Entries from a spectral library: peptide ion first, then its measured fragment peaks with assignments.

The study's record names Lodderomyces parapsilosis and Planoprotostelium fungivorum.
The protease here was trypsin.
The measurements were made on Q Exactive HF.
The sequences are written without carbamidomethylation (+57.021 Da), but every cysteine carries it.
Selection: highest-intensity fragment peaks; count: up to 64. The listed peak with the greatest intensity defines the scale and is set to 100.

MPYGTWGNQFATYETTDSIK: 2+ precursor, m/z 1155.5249
(120.081, 32) immonium F, (123.576, 15), (129.103, 40) y1-H2O+, (130.066, 16), (130.086, 40) y1-NH3+, (133.043, 19), (136.062, 33), (136.076, 100) immonium Y
(147.113, 52) y1+, (152.057, 62), (159.092, 55) immonium W, (173.129, 17), (184.988, 16), (185.092, 21), (201.105, 35) a2+, (203.066, 27) int DS
(218.673, 25), (229.101, 32) b2+, (233.128, 73) int PY-CO, (260.196, 31) y2+, (261.123, 55) int PY, (293.115, 17) int YE, (302.793, 25), (318.143, 68) int PYG
(327.146, 16), (330.057, 17), (347.229, 59) y3+, (374.157, 26) b3-H2O+, (375.167, 20), (392.162, 82) b3+, (401.180, 56), (419.194, 42) int PYGT
(449.187, 38) b4+, (462.254, 38) y4+, (532.225, 23) b5-H2O+, (563.302, 39) y5+, (605.277, 22), (664.349, 75) y6+, (708.312, 25), (709.303, 19)
(793.383, 41) y7+, (866.833, 17), (924.405, 20), (956.448, 30) y8+, (1057.493, 28) y9+, (1058.509, 20), (1128.529, 44) y10+, (1682.996, 17)
P(correct): 99%

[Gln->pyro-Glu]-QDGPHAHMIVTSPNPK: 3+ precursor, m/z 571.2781
(120.081, 9), (120.203, 4), (122.480, 5), (129.102, 16) y1-H2O+, (130.086, 8) y1-NH3+, (136.062, 9), (136.076, 22), (140.081, 6)
(143.081, 6), (143.117, 7), (147.113, 10) y1+, (152.056, 7), (157.097, 6), (158.092, 9), (159.076, 7), (171.112, 6)
(173.128, 11), (175.119, 28), (185.093, 11), (187.144, 100), (212.103, 9), (215.139, 20), (221.101, 5), (226.155, 6) y2-H2O+
(233.129, 12), (240.136, 8), (240.464, 5), (244.166, 25) y2+, (254.149, 7), (255.145, 85), (266.151, 7), (268.128, 15)
(272.171, 23), (282.182, 12), (284.160, 7), (286.139, 7), (295.175, 6), (310.796, 7), (341.183, 6) y3-NH3+, (363.655, 5) b7++
(368.229, 13), (385.208, 9), (455.267, 12) y4+, (464.235, 7), (472.288, 9), (489.243, 16), (553.344, 12), (589.233, 10) b6+
(626.298, 22), (643.348, 9) y6+, (657.395, 11), (673.398, 6), (698.292, 7), (726.299, 28) b7+, (739.383, 10), (742.410, 8) y7+
(743.435, 11), (826.424, 12), (857.337, 10) b8+, (883.439, 6), (927.463, 47), (1268.279, 6)
P(correct): 99%